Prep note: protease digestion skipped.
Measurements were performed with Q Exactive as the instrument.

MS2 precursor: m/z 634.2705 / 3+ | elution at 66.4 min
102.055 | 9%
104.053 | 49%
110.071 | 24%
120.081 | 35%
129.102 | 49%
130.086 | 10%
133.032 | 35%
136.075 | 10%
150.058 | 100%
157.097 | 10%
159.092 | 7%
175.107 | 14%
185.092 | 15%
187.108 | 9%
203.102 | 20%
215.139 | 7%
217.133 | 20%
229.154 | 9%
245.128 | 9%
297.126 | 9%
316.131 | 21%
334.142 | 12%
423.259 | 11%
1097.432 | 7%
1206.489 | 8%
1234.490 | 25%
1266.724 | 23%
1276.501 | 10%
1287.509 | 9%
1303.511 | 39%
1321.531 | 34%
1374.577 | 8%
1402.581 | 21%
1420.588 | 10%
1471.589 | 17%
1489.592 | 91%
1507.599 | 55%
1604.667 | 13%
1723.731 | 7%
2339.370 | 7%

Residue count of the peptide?
It has 16 residues.

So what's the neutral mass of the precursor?
Taking the proton mass 1.00728 off the m/z and then multiplying by 3 gives 1899.790 Da.

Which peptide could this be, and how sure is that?
TTMMKEEMDHSVSPFM
Match probability: 0.99

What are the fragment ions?
- 150.058: y1
- 297.126: y2
- 203.102: b2
- 334.142: b3
- 1097.432: b9
- 1234.490: b10
- 1321.531: b11
- 1420.588: b12
- 1604.667: b14
- 185.092: b2-18
- 316.131: b3-18
- 1303.511: b11-18
- 1402.581: b12-18
- 1489.592: b13-18
- 175.107: a2
- 1206.489: a10
- 187.108: internal-SV
- 217.133: internal-PF-28
- 245.128: internal-PF
- 102.055: Imm-E
- 104.053: Imm-M
- 110.071: Imm-H
- 120.081: Imm-F

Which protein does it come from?
Sulfotransferase 1 family member D1 (Sult1d1, Q3UZZ6), residues 241 to 256.

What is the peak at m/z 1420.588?
The ion b12 gives the peak at m/z 1420.588; it corresponds to the first 12 residues (TTMMKEEMDHSV), charge 1+.